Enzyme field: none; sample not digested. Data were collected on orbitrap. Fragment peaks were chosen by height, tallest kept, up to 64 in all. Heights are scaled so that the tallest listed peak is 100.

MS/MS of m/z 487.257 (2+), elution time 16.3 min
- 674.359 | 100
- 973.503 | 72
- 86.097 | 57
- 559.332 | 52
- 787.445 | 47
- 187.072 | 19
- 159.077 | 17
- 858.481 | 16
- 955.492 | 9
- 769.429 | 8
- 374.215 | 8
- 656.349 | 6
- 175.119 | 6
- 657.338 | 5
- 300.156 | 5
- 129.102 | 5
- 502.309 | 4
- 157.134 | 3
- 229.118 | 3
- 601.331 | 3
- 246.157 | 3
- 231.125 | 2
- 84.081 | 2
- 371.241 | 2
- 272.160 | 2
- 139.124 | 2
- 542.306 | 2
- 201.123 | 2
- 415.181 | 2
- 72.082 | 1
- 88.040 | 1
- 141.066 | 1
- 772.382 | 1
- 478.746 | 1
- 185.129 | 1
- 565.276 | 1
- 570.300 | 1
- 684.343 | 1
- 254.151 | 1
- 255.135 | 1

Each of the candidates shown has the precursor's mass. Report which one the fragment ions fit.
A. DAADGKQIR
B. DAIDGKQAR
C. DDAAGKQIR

It is B, DAIDGKQAR. Matches (b and y ions) = 4 for A, 11 for B and 2 for C.

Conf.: 0.99
Fragment annotation: [(674.359, "y6"), (973.503, "prec"), (86.097, "L/I immonium"), (559.332, "y5"), (787.445, "y7"), (187.072, "b2"), (159.077, "a2"), (858.481, "y8"), (769.429, "y7-18"), (374.215, "y3"), (656.349, "y6-18"), (175.119, "y1"), (657.338, "y6-17"), (300.156, "b3"), (502.309, "y4"), (157.134, "AI-28 internal"), (229.118, "ID internal"), (246.157, "y2"), (84.081, "K-17 immonium"), (272.160, "a3"), (542.306, "y5-17"), (201.123, "ID-28 internal"), (415.181, "b4"), (88.040, "a1"), (478.746, "prec-17(2+)"), (185.129, "AI internal")]